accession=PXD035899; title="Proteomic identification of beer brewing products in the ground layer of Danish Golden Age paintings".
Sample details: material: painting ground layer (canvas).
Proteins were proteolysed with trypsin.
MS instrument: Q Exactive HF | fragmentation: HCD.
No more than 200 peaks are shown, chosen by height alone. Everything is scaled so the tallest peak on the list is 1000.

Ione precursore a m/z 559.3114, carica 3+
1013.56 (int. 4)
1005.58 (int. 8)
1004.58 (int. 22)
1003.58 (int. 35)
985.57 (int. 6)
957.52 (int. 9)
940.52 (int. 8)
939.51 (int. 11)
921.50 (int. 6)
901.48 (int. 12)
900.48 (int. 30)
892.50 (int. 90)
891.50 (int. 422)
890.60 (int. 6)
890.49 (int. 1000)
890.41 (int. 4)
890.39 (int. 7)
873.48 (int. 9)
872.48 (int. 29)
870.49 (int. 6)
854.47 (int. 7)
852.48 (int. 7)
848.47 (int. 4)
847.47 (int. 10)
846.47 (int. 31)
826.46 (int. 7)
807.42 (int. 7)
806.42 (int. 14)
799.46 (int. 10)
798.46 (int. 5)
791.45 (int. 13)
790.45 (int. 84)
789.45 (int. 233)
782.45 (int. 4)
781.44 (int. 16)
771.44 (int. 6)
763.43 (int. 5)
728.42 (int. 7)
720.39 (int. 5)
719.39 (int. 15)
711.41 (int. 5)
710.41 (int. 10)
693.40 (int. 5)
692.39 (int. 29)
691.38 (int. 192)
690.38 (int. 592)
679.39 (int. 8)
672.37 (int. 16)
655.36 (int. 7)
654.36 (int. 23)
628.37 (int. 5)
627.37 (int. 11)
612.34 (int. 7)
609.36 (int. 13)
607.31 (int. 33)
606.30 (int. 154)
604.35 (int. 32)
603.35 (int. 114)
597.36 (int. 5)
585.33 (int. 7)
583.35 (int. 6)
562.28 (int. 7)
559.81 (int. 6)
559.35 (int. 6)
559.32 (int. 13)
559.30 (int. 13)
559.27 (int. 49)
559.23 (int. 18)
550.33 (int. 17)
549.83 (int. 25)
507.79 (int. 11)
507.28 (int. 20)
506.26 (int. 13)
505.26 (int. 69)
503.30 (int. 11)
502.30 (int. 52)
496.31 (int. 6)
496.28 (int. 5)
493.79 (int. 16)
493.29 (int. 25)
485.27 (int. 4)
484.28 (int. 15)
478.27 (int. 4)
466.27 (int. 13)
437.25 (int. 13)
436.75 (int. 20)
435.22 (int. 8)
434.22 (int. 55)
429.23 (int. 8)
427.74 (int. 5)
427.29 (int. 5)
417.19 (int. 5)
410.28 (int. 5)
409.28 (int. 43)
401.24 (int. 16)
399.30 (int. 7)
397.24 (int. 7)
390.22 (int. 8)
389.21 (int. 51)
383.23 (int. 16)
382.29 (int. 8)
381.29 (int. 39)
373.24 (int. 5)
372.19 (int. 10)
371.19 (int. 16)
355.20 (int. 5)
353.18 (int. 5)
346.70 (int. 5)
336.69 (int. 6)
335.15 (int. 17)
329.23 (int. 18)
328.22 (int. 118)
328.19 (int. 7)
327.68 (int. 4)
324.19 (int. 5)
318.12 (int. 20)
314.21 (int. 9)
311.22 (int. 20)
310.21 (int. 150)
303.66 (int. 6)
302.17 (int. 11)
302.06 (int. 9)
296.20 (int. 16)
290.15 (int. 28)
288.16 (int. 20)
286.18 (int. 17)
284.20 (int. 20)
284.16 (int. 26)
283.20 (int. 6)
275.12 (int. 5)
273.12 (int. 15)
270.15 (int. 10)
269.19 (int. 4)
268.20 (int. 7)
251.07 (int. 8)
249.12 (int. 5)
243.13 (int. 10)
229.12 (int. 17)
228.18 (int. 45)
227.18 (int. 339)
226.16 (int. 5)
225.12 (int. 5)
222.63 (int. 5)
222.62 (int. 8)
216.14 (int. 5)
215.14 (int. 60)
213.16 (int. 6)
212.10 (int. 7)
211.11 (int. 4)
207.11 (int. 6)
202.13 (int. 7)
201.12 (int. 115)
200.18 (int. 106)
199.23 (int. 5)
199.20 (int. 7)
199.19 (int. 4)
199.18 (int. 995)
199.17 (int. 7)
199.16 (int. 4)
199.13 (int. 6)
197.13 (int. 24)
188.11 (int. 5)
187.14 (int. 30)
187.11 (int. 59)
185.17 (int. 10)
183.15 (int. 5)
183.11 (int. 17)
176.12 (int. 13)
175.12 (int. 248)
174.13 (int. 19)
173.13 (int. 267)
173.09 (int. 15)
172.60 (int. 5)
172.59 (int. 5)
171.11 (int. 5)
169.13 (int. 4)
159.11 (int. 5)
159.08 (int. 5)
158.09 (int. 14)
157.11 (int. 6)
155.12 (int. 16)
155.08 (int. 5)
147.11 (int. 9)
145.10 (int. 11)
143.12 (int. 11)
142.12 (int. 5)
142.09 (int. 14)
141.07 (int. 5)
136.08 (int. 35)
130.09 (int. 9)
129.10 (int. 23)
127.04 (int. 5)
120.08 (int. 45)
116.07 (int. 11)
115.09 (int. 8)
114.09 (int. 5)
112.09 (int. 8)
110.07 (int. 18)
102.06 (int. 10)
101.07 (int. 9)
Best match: EVVK[+58.0055]LTAASITAVC[+57.0215]R (tentative)
Neutral mass: 1674.912 Da
Fragment annotation: 102.06 [a1]; 112.09 [R-NH3 immonium]; 157.11 [y1-H2O]; 158.09 [y1-NH3]; 175.12 [y1]; 176.12 [y1 iso1]; 201.12 [a2]; 202.13 [a2 iso1]; 211.11 [b2-H2O]; 229.12 [b2]; 303.66 [y5(2+)]; 318.12 [y2-NH3]; 328.19 [b3]; 335.15 [y2]; 417.19 [y3-NH3]; 434.22 [y3]; 435.22 [y3 iso1]; 496.28 [b4-H2O]; 505.26 [y4]; 506.26 [y4 iso1]; 559.30 [precursor(3+)]; 606.30 [y5]; 607.31 [y5 iso1]; 609.36 [b5-H2O]; 627.37 [b5]; 628.37 [b5 iso1]; 710.41 [b6-H2O]; 711.41 [b6-H2O iso1]; 719.39 [y6]; 720.39 [y6 iso1]; 728.42 [b6]; 781.44 [b7-H2O]; 782.45 [b7-H2O iso1]; 799.46 [b7]; 806.42 [y7]; 807.42 [y7 iso1]; 852.48 [b8-H2O]; 870.49 [b8]; 939.51 [b9-H2O]; 940.52 [b9-H2O iso1]; 957.52 [b9]